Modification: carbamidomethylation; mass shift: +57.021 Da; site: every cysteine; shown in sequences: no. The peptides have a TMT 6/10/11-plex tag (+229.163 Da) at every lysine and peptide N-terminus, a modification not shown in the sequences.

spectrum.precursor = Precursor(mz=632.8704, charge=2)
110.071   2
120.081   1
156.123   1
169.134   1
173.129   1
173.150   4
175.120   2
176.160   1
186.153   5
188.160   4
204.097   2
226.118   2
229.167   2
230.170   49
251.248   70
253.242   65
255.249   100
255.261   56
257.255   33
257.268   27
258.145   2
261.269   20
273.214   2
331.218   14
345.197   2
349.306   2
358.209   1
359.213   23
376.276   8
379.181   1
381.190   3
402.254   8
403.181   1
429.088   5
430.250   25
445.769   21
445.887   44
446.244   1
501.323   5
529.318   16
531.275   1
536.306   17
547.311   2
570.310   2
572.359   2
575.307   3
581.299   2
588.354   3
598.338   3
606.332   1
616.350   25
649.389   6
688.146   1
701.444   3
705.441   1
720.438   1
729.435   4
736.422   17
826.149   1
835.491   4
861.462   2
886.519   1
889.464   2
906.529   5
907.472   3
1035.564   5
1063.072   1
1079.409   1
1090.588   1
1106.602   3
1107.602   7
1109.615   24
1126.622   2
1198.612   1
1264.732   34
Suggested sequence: EAVSICK
Posterior probability: 0.99
Mods: only the fixed ones
Theoretical neutral mass: 1263.7263 Da
Share of listed intensity explained: 33%
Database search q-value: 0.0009
Precursor neutral mass: 1263.726 Da
Residues whose order the peaks leave open: none
Explained peaks:
cleaved tag: 230.170
int(AVS): 258.145
a1: 331.218
b1: 359.213
y1: 376.276
a2: 402.254
b2: 430.250
a3: 501.323
b3: 529.318
y2: 536.306
a4: 588.354
b4-18: 598.338
b4: 616.350
y3: 649.389
a5: 701.444
b5: 729.435
y4: 736.422
y5: 835.491
b6: 889.464
y6: 906.529
parent: 1264.732

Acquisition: Sample species: Cyprinodon variegatus. Sample conditions: run type: fraction series; material: liver; sex: male; TMT mix: 5 ethinyl estradiol 100 ng/L pools and 5 solvent control (DMSO) pools; time: 7 days exposure. Proteins were cut into peptides with trypsin. Recorded on LTQ Orbitrap Elite.